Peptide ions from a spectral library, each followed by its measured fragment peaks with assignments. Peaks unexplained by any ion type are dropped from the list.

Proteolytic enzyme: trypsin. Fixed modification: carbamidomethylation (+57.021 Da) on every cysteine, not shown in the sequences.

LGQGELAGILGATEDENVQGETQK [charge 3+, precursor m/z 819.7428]
  (101.071 0.14) imm Q
  (102.055 0.07) imm E
  (129.066 0.06) internal AG
  (129.102 0.17) y1-18
  (130.086 0.10) y1-17
  (143.118 0.07) a2
  (147.113 0.23) y1
  (171.113 0.14) b2
  (186.087 0.12) internal GQ
  (187.071 0.07) internal GE
  (203.103 0.12) internal TE-28
  (212.103 0.13) internal TQ-18
  (213.086 0.07) internal TE-18
  (228.134 0.07) internal VQ
  (230.113 0.19) internal TQ
  (231.097 0.11) internal TE
  (242.150 0.11) internal LAG
  (244.092 0.06) internal EN
  (245.077 0.14) internal ED
  (257.160 0.07) y2-18
  (258.145 0.13) y2-17
  (275.171 0.13) y2
  (299.171 0.12) b3
  (300.154 0.11) internal GEL
  (315.129 0.10) internal QGE
  (346.124 0.12) internal TED
  (355.234 0.09) internal LAGI
  (359.119 0.10) internal DEN
  (372.151 0.08) internal GQGE
  (376.218 0.50) y3
  (428.213 0.07) internal QGEL
  (467.224 0.07) b5-18
  (485.234 0.13) b5
  (505.258 0.12) y4
  (544.272 0.08) y5-18
  (562.282 1.00) y5
  (580.308 0.09) b6-18
  (598.316 0.10) b6
  (651.344 0.12) b7-18
  (652.332 0.07) b7-17
  (669.355 0.13) b7
  (672.330 0.16) y6-18
  (673.313 0.45) y6-17
  (690.340 0.74) y6
  (708.367 0.15) b8-18
  (716.309 0.08) y13-17^2
  (726.376 0.33) b8
  (789.408 0.28) y7
  (811.464 0.11) a9
  (821.450 0.16) b9-18
  (839.461 0.50) b9
  (886.422 0.08) y8-17
  (903.451 0.37) y8
  (952.544 0.16) b10
  (1009.566 0.10) b11
  (1015.469 0.08) y9-17
  (1032.493 0.19) y9
  (1080.601 0.08) b12
  (1130.498 0.09) y10-17
  (1147.521 0.39) y10
  (1258.551 0.05) y11-18
  (1259.542 0.06) y11-17
  (1276.565 0.21) y11
  (1360.587 0.07) y12-17
  (1377.613 0.16) y12
  (1487.658 0.05) y14-18
  (1488.646 0.08) y14-17
  (1505.669 0.11) y14
Assignment confidence: 99%

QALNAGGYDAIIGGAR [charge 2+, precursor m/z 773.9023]
  (101.071 0.04) a1
  (136.075 0.18) imm Y
  (143.117 0.04) internal IG-28
  (158.092 0.06) y1-17
  (171.112 0.05) internal IG
  (172.108 0.16) a2
  (175.119 0.09) y1
  (182.092 0.14) b2-18
  (183.076 0.05) b2-17
  (186.087 0.07) internal NA
  (200.102 0.28) b2
  (228.134 0.17) internal LN
  (284.196 0.04) internal IIG
  (295.176 0.07) b3-18
  (296.160 0.15) b3-17
  (299.170 0.06) internal ALN
  (313.186 0.26) b3
  (360.198 0.27) y4
  (370.208 0.03) internal ALNA
  (409.218 0.10) b4-18
  (410.202 0.14) b4-17
  (427.229 0.06) b4
  (473.282 0.25) y5
  (480.254 0.05) b5-18
  (481.238 0.27) b5-17
  (498.265 0.02) b5
  (538.260 0.05) b6-17
  (586.367 0.07) y6
  (595.281 0.02) b7-17
  (657.402 0.34) y7
  (674.346 0.02) y14^2
  (764.895 0.44) prec-18^2
  (873.375 0.02) b9-17
  (935.493 0.17) y9
  (992.513 0.32) y10
  (1049.535 1.00) y11
  (1120.573 0.50) y12
  (1217.583 0.05) y13-17
  (1234.613 0.55) y13
  (1330.662 0.04) y14-17
  (1347.699 0.24) y14
  (1418.729 0.02) y15
Assignment confidence: 99%

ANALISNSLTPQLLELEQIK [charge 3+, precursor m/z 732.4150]
  (101.071 0.06) imm Q
  (129.102 0.22) y1-18
  (130.086 0.14) y1-17
  (147.113 0.22) y1
  (169.060 0.14) b2-17
  (173.128 0.11) internal IS-28
  (185.128 0.12) internal AL
  (186.087 0.74) b2
  (187.144 0.48) internal LT-28
  (197.128 0.13) internal LT-18
  (198.123 0.10) internal PQ-28
  (199.180 0.13) internal LI-28
  (201.123 0.19) internal IS
  (202.081 0.13) internal SN
  (215.139 0.31) internal LT
  (226.118 0.72) internal PQ
  (227.175 0.09) internal LI
  (240.098 0.09) b3-17
  (243.133 0.17) internal LE
  (257.124 1.00) b3
  (260.196 0.16) y2
  (271.103 0.11) internal SNS-18
  (289.114 0.06) internal SNS
  (299.170 0.18) internal NAL
  (339.202 0.33) internal PQL
  (342.214 0.18) a4
  (353.182 0.24) b4-17
  (370.208 0.55) b4
  (371.192 0.13) internal LEQ
  (371.230 0.06) y3-17
  (388.254 0.16) y3
  (402.198 0.10) internal ISNS
  (452.285 0.11) internal PQLL
  (455.296 0.06) a5
  (466.265 0.11) b5-17
  (483.293 0.19) b5
  (499.284 0.09) y4-18
  (517.296 0.28) y4
  (581.326 0.17) internal PQLLE
  (597.342 0.17) y10-17^2
  (605.854 0.66) y10^2
  (630.381 0.41) y5
  (753.386 0.05) b8-18
  (754.375 0.06) b8-17
  (759.424 0.66) y6
  (771.394 0.13) b8
  (872.509 0.83) y7
  (967.518 0.05) b10-18
  (968.505 0.11) b10-17
  (985.599 0.52) y8
  (1096.624 0.13) y9-17
  (1113.646 0.06) y9
  (1210.704 0.98) y10
  (1311.749 0.18) y11
Assignment confidence: 99%

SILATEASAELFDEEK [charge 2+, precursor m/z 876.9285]
  (120.081 0.39) imm F
  (129.102 0.48) y1-18
  (130.086 0.08) y1-17
  (147.112 0.32) y1
  (155.081 0.09) internal AT-18
  (173.091 0.16) internal AT
  (173.128 0.93) a2
  (185.128 0.13) internal LA
  (201.123 1.00) b2
  (231.097 0.08) internal TE
  (268.165 0.10) internal LAT-18
  (276.155 0.12) y2
  (286.175 0.09) internal LAT
  (302.134 0.11) internal ATE
  (314.206 0.73) b3
  (387.187 0.10) y3-18
  (520.223 0.40) y4
  (597.324 0.10) b6-18
  (667.292 0.41) y5
  (780.373 0.31) y6
  (909.416 0.38) y7
  (980.451 0.34) y8
  (1067.485 0.74) y9
  (1138.526 0.72) y10
  (1267.570 0.59) y11
  (1368.618 0.78) y12
  (1439.651 0.25) y13
  (1552.726 0.13) y14
Assignment confidence: 99%

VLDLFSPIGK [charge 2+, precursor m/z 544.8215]
  (120.081 0.16) imm F
  (129.102 0.11) y1-18
  (130.086 0.04) y1-17
  (147.113 0.05) y1
  (183.149 0.11) internal PI-28
  (185.092 0.04) internal SP
  (185.165 1.00) a2
  (186.124 0.05) y2-18
  (187.108 0.02) y2-17
  (201.123 0.15) internal LD-28
  (204.134 0.27) y2
  (211.144 0.06) internal PI
  (213.160 0.32) b2
  (229.118 0.13) internal LD
  (233.165 0.03) internal LF-28
  (235.107 0.03) internal FS
  (261.159 0.02) internal LF
  (268.165 0.05) internal PIG
  (280.166 0.02) internal SPI-18
  (298.175 0.04) internal SPI
  (314.150 0.03) internal FSP-18
  (317.217 0.05) y3
  (328.186 0.35) b3
  (332.161 0.02) internal FSP
  (342.202 0.03) internal LDL
  (355.197 0.03) internal SPIG
  (376.186 0.07) internal DLF
  (396.261 0.06) y4-18
  (414.270 0.74) y4
  (445.245 0.02) internal LFSP
  (463.219 0.06) internal DLFS
  (483.292 0.06) y5-18
  (501.302 0.38) y5
  (630.361 0.03) y6-18
  (648.370 0.34) y6
  (761.454 0.23) y7
  (858.469 0.05) y8-18
  (876.481 0.71) y8
  (989.565 0.12) y9
Assignment confidence: 99%